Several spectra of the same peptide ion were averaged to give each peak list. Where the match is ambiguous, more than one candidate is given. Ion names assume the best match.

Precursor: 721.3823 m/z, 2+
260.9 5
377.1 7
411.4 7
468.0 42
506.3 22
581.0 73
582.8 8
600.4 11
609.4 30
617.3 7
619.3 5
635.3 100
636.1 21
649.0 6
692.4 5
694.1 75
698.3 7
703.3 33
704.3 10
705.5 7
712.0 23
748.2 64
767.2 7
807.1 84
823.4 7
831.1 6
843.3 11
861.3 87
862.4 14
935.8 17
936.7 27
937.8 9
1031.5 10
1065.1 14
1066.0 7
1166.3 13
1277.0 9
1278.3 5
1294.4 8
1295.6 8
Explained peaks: 377.1 (y_3) | 468.0 (b_4) | 506.3 (y_4) | 581.0 (b_5) | 600.4 (y_10-H2O++) | 609.4 (y_10++) | 617.3 (y_5-H2O) | 635.3 (y_5) | 694.1 (b_6) | 712.0 (prec-H2O++) | 748.2 (y_6) | 807.1 (b_7) | 843.3 (y_7-H2O) | 861.3 (y_7) | 862.4 (y_7 M+1) | 1031.5 (y_9) | 1166.3 (b_10) | 1278.3 (b_11-NH3) | 1295.6 (b_11)
Sequences that fit: {"Q[Gln->pyro-Glu]LWGLLIEETEK": "99%"}
Theoretical neutral mass: 1440.7500 Da
Explained intensity: 75%
Cleavages seen: 10 of 11
Stretches of unproven order: Q1-L2

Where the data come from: Sampled organism(s): Rattus norvegicus. The experiment used CID for fragmentation. Low-resolution MS/MS; allow 0.5 m/z on fragment masses.